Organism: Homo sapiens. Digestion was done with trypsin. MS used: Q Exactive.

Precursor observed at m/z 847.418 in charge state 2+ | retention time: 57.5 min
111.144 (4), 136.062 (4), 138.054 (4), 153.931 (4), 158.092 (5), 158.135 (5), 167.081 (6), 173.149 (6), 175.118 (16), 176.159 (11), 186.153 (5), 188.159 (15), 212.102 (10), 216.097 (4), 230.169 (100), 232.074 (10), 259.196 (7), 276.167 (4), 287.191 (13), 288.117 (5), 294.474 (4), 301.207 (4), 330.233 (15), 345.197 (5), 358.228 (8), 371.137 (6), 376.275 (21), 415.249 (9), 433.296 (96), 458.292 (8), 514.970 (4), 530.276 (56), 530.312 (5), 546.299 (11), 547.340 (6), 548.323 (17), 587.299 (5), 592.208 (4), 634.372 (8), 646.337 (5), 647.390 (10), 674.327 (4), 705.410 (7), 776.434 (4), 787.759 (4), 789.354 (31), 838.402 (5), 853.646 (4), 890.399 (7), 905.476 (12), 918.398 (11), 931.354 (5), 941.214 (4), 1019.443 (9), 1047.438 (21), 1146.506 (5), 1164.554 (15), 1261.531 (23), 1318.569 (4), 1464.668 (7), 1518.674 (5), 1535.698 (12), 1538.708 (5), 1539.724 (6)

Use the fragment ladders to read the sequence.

Precursor at m/z 847.418 and 2+, hence neutral mass 1692.821 Da.

y series, reading in from the C-terminus, initial value water plus a proton (19.018):
y1 376.275: +357.257 = K(+229.16)
y2 433.296: +57.021 = G
y3 548.323: +115.027 = D
y4 647.390: +99.067 = V
y5 776.434: +129.044 = E
y6 905.476: +129.042 = E
y 1164.554: +259.078 = a gap of unknown composition
Interval from the last y ion to the full peptide (MH+): 529.27 = a gap that could be H + Y, or N + W, after taking off the terminal +229.16

b series | from N-terminus | start H+ (1.007):
b1 287.191: +286.184 = G with the terminal +229.16
b2 358.228: +71.037 = A
b3 415.249: +57.021 = G
b4 530.276: +115.027 = D
b5 587.299: +57.023 = G
b6 674.327: +87.028 = S
b7 789.354: +115.027 = D
b8 918.398: +129.044 = E
b9 1047.438: +129.040 = E
b10 1146.506: +99.068 = V
b11 1261.531: +115.025 = D
From the last b ion up to MH+ less water: 414.29 = a gap that could be G + K(+229.16)

The matching peptide is (tmt)-GAGDGSDEEVDGK(tmt); 1692.821 Da is its calculated mass.

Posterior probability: 99%
Identified fragments: 230.169 [intact tag], 259.196 [a1], 287.191 [b1], 330.233 [a2], 358.228 [b2], 376.275 [y1], 415.249 [b3], 433.296 [y2], 530.276 [b4], 530.312 [y3-H2O], 548.323 [y3], 587.299 [b5], 646.337 [a6], 647.390 [y4], 674.327 [b6], 776.434 [y5], 789.354 [b7], 838.402 [precursor-H2O++], 890.399 [a8], 905.476 [y6], 918.398 [b8], 1019.443 [a9], 1047.438 [b9], 1146.506 [b10], 1164.554 [y9], 1261.531 [b11]